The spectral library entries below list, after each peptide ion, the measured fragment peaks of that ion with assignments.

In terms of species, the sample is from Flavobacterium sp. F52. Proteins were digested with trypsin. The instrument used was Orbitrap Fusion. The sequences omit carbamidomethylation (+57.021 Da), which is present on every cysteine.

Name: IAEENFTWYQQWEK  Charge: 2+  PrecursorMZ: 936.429
MZ:288.136 h:9 / MZ:314.171 h:6 annotation:b3+ / MZ:373.150 h:6 / MZ:381.181 h:7 / MZ:443.211 h:16 annotation:b4+ / MZ:462.230 h:19 annotation:y3+ / MZ:475.211 h:6 / MZ:547.260 h:6 / MZ:557.254 h:17 annotation:b5+ / MZ:590.291 h:14 annotation:y4+ /
MZ:652.286 h:6 / MZ:669.827 h:8 / MZ:676.327 h:6 annotation:a6+ / MZ:687.297 h:18 annotation:b6-NH3+ / MZ:704.322 h:10 annotation:b6+ / MZ:718.354 h:22 annotation:y5+ / MZ:721.361 h:10 / MZ:771.338 h:9 annotation:y11-NH3++ / MZ:805.373 h:10 annotation:b7+ / MZ:814.428 h:6 /
MZ:845.379 h:14 / MZ:879.887 h:7 annotation:y13++ / MZ:880.879 h:5 / MZ:881.411 h:28 annotation:y6+ / MZ:924.458 h:6 / MZ:927.429 h:10 annotation:precursor-H2O++ / MZ:927.919 h:23 annotation:precursor-NH3++ / MZ:928.907 h:9 / MZ:930.142 h:6 / MZ:931.133 h:8 /
MZ:938.480 h:100 / MZ:938.968 h:18 / MZ:991.443 h:8 annotation:b8+ / MZ:1021.546 h:6 / MZ:1067.491 h:14 annotation:y7+ / MZ:1068.496 h:14 annotation:y7+ 13C / MZ:1069.487 h:10 / MZ:1144.557 h:6 / MZ:1155.539 h:8 / MZ:1168.536 h:13 annotation:y8+
Confidence: high